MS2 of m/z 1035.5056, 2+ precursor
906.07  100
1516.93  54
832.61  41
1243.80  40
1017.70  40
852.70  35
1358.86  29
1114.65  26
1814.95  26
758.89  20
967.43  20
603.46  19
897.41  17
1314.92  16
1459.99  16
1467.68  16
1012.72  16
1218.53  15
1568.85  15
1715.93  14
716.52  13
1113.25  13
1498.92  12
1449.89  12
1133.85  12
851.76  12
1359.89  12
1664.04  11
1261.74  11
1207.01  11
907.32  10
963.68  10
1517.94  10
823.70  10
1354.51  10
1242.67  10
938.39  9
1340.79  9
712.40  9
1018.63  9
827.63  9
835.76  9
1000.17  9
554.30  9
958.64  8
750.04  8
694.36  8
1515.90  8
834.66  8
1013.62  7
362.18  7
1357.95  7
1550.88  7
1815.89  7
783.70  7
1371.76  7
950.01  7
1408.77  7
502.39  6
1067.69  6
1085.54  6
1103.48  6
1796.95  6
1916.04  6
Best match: SGDFFGTDEFDK(+8)ITFVTK(+8)
Conf.: 99%
Alternatives: none close
PTMs: a heavy SILAC label on K12 and a heavy SILAC label on K18; Chemical formula: C83[13C]12H136N16[15N]4O31; Monoisotopic mass: 2068.9964 Da; Precursor mass error: +0.1 ppm; Explained intensity: 66%; Bond coverage: 16 of 17; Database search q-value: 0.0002; Protein match: Uncharacterized protein (NWMN_2585, A0A0H3KFF1); Location: 70-87; Observed mass: 2068.997 Da
Fragment ions:
y4+	502.39
b5+	554.30
y5+	603.46
b7-H2O+	694.36
b7+	712.40
y6+	716.52
y13-H2O++	750.04
y14-H2O++	823.70
y14++	832.61
y7-H2O+	834.66
y7+	852.70
y15++	906.07
b9-H2O+	938.39
b17++	958.64
y16++	963.68
b10-H2O+	1085.54
b10+	1103.48
y9+	1114.65
b11+	1218.53
y10+	1243.80
y11-H2O+	1340.79
y11+	1358.86
y11+ M+1	1359.89
y12+	1459.99
b13+	1467.68
y13-H2O+	1498.92
y13+	1516.93
y13+ M+1	1517.94
b14-H2O+	1550.88
b14+	1568.85
y14+	1664.04
b15+	1715.93
b16-H2O+	1796.95
b16+	1814.95
b16+ M+1	1815.89
b17+	1916.04

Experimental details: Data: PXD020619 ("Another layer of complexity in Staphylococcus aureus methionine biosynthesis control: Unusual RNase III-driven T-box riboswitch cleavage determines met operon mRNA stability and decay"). The sample was obtained from Staphylococcus aureus subsp. aureus str. Newman. Sample details: strain: Newman; material: cells; medium: chemically defined medium without methionine; treatment: methionine addition after methionine deprivation; dose: 10 mM methionine. Digest: trypsin. Fragment m/z values are accurate only to about 0.5.